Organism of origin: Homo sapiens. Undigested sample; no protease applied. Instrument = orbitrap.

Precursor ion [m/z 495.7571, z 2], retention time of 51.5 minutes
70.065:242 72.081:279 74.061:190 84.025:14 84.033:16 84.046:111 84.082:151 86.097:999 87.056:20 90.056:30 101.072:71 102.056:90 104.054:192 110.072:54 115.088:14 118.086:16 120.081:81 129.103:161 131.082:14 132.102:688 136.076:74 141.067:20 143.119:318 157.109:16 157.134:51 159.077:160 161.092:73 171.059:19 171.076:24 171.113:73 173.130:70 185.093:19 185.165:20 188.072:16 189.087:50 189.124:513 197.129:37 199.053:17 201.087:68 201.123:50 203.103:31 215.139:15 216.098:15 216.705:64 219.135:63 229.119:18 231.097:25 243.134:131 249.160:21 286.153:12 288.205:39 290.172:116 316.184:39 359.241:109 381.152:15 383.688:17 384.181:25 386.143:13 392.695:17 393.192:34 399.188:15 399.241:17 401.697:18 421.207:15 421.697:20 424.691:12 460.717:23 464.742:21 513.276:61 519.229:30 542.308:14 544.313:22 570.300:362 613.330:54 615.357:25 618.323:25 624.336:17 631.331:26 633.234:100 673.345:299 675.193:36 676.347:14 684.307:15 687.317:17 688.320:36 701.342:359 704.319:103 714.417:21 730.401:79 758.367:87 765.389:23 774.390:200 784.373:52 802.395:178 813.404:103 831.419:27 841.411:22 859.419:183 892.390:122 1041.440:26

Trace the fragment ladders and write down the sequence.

The 2+ precursor ion, m/z 495.7571, has neutral mass 989.500 Da.

y series (read from the C-terminus; start 19.018, water plus a proton):
y1 132.102: +113.084 = L/I
y2 189.124: +57.022 = G
y3 290.172: +101.048 = T
y4 421.207: +131.035 = M
Remaining mass between the last y ion and MH+: 569.30 = an unassigned stretch

b series read N-terminus first; origin at a proton (1.007):
b2 286.153: +285.146 = possibly E + R, or V + W (order not shown)
b3 399.241: +113.088 = L/I
b4 513.276: +114.035 = N
b5 570.300: +57.024 = G
b6 701.342: +131.042 = M
b7 802.395: +101.053 = T
b8 859.419: +57.024 = G
Beyond the last b ion, up to the whole peptide (MH+, less water): 113.08 = L/I

These singly charged ions give only part of the sequence: <gap 285.146>LNGMTGL. Mass does not tell L from I, so L stands for either.

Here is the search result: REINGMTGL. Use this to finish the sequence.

Gap 285.146 -> RE (285.144)
Its calculated mass is 989.496 Da, and the precursor gives 989.500.

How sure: near certain
Peak labels:
y1+	132.102
y2+	189.124
y3+	290.172
y4+	421.207
b2+	286.153
b3+	399.241
b4+	513.276
b5+	570.300
b6+	701.342
b7+	802.395
b7++	401.697
b8+	859.419
y2-H2O+	171.113
b6-NH3+	684.307
b7-H2O+	784.373
b7-H2O++	392.695
b7-NH3++	393.192
b8-H2O+	841.411
b8-NH3++	421.697
a5+	542.308
a6+	673.345
a7+	774.390
a8+	831.419
int. TG-CO	131.082
int. TG-H2O	141.067
int. TG	159.077
int. EI-CO	215.139
int. EI	243.134
T immonium	74.061
E-H2O immonium	84.046
L/I immonium	86.097
N immonium	87.056
E immonium	102.056
M immonium	104.054